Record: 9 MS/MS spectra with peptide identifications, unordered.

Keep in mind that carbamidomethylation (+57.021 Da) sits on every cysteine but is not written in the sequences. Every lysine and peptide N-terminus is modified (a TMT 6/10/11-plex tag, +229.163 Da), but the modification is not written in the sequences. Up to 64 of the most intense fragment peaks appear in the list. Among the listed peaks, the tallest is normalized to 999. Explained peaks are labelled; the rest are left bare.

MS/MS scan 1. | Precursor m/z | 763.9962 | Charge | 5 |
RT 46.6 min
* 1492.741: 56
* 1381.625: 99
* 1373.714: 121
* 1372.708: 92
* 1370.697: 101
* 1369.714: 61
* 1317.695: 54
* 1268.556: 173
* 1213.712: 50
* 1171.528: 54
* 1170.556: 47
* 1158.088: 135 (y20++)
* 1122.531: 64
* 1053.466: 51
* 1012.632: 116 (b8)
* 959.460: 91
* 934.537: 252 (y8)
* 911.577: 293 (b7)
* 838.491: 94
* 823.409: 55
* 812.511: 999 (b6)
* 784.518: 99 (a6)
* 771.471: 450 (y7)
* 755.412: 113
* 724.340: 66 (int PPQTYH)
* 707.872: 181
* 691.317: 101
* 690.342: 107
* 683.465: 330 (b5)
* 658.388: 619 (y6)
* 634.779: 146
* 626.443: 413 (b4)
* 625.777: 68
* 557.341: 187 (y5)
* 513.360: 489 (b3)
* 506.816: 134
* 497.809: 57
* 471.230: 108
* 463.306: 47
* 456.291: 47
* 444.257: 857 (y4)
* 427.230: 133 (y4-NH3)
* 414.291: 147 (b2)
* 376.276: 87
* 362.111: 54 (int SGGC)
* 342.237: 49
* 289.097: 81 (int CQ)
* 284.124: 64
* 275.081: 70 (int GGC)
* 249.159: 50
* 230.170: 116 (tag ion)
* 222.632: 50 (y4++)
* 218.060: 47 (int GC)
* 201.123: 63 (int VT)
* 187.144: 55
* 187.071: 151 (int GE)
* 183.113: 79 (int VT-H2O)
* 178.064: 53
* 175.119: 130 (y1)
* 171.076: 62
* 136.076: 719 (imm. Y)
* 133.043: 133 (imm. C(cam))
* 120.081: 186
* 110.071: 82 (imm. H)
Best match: ALVIGEVTSGGCQPPQTYHVDDTNLYLTIPTAR 0.99
Formula: C165[13C]4H268N43[15N]O54S

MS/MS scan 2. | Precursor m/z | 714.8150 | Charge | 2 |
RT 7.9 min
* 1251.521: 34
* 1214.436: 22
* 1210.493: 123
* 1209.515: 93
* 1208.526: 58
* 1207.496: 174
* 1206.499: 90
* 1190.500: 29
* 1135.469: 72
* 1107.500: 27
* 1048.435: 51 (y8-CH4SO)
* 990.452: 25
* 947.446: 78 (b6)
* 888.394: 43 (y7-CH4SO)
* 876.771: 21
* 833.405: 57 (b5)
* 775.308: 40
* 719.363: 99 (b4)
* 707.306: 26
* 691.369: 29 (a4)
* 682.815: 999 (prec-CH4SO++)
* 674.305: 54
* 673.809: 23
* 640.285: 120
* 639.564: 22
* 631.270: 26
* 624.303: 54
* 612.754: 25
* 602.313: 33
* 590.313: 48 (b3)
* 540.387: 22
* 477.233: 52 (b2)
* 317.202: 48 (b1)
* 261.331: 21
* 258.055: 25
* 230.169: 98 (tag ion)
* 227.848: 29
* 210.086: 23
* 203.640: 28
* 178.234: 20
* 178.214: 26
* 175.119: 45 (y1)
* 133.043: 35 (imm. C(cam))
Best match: SCLENNCM[Oxidation]R 0.90
Formula: C51[13C]4H94N17[15N]O20S3

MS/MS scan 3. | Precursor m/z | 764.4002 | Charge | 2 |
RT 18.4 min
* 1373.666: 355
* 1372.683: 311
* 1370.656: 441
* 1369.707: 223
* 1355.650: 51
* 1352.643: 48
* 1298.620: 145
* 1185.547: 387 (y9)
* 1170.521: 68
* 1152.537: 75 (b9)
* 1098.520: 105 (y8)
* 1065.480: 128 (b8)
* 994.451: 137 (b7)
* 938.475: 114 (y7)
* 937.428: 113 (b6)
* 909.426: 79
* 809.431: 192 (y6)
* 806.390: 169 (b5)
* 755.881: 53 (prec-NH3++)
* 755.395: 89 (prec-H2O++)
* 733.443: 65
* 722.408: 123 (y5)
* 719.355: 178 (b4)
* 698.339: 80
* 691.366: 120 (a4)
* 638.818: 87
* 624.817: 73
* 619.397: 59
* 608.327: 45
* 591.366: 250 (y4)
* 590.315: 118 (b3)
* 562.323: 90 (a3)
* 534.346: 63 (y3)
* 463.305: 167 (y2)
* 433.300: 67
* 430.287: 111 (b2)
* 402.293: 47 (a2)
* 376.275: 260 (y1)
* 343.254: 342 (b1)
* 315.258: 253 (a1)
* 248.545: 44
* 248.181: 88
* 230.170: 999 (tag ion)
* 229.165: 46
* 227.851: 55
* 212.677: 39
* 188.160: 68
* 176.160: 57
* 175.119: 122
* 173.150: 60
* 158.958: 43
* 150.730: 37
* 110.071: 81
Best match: ISCESMGASK 0.99
Formula: C57[13C]8H112N14[15N]2O21S2

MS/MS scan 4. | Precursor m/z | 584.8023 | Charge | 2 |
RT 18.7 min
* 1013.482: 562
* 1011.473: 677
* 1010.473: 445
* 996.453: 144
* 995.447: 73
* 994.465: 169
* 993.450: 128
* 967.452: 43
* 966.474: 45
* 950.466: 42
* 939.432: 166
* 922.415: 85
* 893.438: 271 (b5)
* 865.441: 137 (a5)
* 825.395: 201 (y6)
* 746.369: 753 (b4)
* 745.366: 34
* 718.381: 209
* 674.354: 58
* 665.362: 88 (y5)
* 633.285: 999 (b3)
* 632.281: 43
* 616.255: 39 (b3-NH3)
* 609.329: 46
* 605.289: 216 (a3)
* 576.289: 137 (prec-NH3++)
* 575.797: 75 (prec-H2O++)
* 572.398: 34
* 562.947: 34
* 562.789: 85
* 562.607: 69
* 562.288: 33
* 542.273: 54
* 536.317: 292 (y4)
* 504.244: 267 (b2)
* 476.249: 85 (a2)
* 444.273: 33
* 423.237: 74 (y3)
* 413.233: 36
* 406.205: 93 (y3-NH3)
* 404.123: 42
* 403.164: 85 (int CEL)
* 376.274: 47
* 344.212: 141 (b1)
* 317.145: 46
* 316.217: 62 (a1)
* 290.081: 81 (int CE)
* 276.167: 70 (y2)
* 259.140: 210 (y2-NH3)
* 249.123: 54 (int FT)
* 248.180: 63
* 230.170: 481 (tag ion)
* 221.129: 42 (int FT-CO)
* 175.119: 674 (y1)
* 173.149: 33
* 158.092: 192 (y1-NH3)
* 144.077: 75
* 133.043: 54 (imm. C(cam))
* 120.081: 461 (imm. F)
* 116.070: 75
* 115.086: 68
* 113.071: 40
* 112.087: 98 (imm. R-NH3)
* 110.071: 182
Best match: NCELFTR 0.99
Formula: C47[13C]4H82N13[15N]O15S

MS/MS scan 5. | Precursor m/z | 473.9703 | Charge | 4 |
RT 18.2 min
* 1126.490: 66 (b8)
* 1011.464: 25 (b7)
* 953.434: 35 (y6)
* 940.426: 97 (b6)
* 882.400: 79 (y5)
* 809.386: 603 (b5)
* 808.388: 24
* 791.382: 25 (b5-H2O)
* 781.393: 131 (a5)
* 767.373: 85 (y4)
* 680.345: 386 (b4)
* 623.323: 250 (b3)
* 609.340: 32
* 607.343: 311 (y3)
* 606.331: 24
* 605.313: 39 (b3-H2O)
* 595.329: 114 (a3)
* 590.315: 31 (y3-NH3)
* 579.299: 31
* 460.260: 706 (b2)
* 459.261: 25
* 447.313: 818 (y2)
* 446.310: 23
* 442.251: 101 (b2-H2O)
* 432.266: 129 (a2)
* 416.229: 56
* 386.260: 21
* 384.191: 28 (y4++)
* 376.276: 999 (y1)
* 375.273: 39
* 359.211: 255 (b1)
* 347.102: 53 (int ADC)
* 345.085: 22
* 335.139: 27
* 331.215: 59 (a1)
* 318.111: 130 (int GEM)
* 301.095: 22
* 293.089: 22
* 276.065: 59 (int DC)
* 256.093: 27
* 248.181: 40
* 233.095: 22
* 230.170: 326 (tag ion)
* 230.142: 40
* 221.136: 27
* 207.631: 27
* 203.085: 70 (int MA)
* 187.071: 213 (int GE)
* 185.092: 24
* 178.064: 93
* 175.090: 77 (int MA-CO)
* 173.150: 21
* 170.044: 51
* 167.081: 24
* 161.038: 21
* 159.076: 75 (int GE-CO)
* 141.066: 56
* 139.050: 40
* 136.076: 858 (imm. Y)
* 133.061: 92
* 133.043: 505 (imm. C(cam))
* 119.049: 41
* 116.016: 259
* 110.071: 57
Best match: ETYGEMADCCAK 0.99
Formula: C72[13C]8H127N17[15N]2O27S3

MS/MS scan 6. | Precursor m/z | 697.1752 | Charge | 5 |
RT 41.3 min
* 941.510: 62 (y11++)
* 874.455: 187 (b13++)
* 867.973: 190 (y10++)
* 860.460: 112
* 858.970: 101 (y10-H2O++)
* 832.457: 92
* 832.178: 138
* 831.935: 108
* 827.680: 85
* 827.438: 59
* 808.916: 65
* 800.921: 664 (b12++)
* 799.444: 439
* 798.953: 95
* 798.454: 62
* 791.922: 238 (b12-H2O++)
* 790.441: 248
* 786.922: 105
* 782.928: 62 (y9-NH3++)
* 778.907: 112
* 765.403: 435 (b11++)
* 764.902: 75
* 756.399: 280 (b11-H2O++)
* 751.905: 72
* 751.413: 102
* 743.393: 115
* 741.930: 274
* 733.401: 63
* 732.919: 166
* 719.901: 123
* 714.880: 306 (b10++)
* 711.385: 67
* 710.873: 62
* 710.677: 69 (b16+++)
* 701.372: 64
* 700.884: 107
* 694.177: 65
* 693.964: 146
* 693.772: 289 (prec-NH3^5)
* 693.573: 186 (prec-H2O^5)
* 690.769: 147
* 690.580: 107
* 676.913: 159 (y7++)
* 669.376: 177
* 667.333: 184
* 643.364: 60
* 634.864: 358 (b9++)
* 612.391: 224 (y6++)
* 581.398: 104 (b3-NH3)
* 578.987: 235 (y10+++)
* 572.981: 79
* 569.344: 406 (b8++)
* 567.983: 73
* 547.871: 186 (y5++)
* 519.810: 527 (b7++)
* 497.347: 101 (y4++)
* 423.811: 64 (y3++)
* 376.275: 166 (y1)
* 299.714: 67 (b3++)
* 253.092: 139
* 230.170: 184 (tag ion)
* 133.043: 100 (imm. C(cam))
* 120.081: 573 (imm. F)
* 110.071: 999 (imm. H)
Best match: LVRPEVDVMCTAFH[Oxidation]DNEETFLKK 0.99
Formula: C146[13C]12H252N35[15N]3O45S2

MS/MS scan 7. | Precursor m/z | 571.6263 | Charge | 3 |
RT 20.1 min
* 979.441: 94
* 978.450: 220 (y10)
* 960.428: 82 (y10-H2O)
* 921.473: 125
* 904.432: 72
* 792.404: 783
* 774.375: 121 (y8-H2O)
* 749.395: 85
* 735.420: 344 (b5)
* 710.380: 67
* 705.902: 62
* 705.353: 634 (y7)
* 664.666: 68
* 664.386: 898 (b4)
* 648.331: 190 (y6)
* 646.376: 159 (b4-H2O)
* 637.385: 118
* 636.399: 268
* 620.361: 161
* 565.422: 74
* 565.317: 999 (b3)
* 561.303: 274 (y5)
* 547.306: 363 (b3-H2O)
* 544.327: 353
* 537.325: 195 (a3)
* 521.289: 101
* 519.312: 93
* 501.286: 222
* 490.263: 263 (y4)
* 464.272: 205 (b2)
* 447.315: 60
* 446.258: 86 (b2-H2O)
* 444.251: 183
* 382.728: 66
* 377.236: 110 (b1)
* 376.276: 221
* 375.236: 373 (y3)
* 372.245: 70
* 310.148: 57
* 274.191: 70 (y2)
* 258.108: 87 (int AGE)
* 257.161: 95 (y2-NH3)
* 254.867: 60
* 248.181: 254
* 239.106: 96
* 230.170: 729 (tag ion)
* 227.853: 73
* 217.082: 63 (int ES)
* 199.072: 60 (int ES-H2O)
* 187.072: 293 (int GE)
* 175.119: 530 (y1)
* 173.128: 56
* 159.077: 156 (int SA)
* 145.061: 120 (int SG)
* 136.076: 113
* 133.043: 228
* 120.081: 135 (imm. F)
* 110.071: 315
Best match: FSTVAGESGSADTVR 0.99
Formula: C69[13C]4H118N19[15N]O27

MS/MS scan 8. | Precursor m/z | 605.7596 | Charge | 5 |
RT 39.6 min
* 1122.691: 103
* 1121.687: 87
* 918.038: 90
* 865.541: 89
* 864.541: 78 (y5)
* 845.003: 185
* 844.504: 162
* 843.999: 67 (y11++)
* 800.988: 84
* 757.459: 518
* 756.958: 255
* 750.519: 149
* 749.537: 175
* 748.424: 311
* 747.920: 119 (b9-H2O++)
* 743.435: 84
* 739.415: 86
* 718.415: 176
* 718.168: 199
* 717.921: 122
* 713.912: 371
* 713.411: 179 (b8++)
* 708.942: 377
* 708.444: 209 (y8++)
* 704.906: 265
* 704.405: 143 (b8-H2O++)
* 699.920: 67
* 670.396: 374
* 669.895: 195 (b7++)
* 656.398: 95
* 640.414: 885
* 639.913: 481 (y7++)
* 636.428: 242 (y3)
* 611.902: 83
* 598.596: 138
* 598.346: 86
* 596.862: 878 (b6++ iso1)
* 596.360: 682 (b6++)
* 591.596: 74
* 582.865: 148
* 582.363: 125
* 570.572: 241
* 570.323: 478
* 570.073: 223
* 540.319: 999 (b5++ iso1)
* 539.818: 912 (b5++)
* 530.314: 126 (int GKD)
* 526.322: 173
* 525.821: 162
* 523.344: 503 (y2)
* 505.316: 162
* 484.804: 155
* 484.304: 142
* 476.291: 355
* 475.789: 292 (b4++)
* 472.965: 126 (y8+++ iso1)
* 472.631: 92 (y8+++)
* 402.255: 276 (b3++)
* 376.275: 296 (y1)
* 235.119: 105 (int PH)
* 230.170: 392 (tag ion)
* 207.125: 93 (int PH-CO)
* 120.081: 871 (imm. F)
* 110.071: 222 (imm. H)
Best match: SKEFQLFSSPHGKDLLFK 0.99
Formula: C131[13C]16H230N28[15N]4O35

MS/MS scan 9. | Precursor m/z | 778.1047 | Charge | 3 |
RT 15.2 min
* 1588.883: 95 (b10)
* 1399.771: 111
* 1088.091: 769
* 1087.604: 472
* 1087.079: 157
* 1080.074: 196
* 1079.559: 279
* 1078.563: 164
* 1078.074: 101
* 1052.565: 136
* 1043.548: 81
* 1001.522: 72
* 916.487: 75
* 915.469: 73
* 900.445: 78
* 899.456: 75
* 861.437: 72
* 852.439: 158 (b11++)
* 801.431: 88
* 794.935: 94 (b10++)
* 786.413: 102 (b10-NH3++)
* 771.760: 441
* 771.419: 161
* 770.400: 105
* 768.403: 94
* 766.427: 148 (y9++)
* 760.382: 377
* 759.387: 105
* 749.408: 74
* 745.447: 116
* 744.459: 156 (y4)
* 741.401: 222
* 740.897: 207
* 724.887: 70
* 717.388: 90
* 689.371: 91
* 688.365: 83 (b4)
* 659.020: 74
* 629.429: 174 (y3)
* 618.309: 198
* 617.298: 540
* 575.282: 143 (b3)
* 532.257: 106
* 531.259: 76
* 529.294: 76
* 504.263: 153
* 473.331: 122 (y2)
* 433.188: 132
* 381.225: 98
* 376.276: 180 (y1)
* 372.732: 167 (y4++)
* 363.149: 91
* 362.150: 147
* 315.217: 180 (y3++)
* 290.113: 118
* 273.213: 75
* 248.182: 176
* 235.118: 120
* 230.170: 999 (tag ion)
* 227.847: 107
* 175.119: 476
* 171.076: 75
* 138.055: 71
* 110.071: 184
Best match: GQCIINSNKDDRPK 0.99
Formula: C90[13C]12H173N26[15N]3O30S

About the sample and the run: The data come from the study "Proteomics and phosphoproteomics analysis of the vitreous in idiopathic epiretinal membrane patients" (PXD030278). organism=Homo sapiens. Sample conditions: material: vitreous humor. Proteolytic enzyme: trypsin. Mass spectrometer Orbitrap Exploris 480, fragmentation HCD.